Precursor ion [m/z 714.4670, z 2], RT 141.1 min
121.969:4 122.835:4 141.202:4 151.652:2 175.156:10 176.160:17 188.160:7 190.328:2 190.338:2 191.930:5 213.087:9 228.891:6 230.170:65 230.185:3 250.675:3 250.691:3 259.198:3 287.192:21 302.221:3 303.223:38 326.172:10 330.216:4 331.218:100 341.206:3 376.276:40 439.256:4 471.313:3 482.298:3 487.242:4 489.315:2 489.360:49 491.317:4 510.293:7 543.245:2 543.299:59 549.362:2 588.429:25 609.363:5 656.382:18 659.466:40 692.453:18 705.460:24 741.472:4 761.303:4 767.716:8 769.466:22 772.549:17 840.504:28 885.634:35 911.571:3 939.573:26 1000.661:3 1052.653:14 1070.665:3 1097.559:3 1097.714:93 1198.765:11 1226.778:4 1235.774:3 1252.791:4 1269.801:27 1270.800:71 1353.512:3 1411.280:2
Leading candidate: [+229.1629]-TPDLLAVLK[+229.1629], almost certain, 99%
Modified residues: a TMT 6/10/11-plex tag on the N-terminus and a TMT 6/10/11-plex tag on K9; Chemical formula: C61[13C]8H120N12[15N]2O17; Calculated mass: 1426.9165 Da; Mass error: +2.1 ppm; Precursor neutral mass: 1426.919 Da; Order taken from the database: none
Fragment assignments: 331.218 (b1), 1097.714 (y8), 230.170 (cleaved tag), 543.299 (b3), 489.360 (y2), 659.466 (y4), 376.276 (y1), 303.223 (a1), 885.634 (y6), 840.504 (b6), 939.573 (b7), 588.429 (y3), 705.460 (p-H2O²⁺), 769.466 (b5), 656.382 (b4), 772.549 (y5), 1052.653 (b8), 326.172 (internal PDL), 213.087 (internal PD), 510.293 (internal PDLLA), 609.363 (internal PDLLAV), 741.472 (a5), 439.256 (internal PDLL), 1000.661 (y7), 911.571 (a7), 549.362 (y8²⁺)

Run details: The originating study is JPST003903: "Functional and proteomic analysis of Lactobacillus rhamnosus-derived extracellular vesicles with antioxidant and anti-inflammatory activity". The sample analysed here came from Lacticaseibacillus rhamnosus. Sample details: strain: BS-Pro-8 (KCTC 15876BP); material: bacterial vesicles (extracellular vesicles and cell-derived vesicles, pooled); method: TMT 6-plex, nano-LC C18, Orbitrap Exploris 480; tmt channels: extracellular vesicles and cell-derived vesicles. Proteolysis: trypsin. Fragmentation type: HCD.